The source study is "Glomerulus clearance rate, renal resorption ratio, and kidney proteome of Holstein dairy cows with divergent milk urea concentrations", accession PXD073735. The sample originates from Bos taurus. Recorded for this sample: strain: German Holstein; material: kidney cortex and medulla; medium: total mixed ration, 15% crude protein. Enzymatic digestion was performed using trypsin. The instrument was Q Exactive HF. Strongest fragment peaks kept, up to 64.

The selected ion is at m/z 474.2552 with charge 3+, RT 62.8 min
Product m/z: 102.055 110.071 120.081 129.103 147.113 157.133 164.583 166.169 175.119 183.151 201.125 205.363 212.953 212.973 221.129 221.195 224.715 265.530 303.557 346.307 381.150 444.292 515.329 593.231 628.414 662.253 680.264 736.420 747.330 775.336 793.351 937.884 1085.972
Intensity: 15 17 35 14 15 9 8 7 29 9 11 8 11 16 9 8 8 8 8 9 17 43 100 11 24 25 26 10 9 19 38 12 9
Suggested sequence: HQDPDSLIAGVIR, 0.99
Modified residues: none
Monoisotopic mass: 1419.7470 Da
Precursor mass error: -2.3 ppm
Share of listed intensity explained: 60%
Protein's organism: Bos taurus
Observed mass: 1419.744 Da
Fragment ions: 175.119: y1 | 444.292: y4 | 515.329: y5 | 628.414: y6 | 381.150: b3 | 593.231: b5 | 680.264: b6 | 793.351: b7 | 662.253: b6-H2O | 775.336: b7-H2O | 201.125: int SL | 110.071: immonium H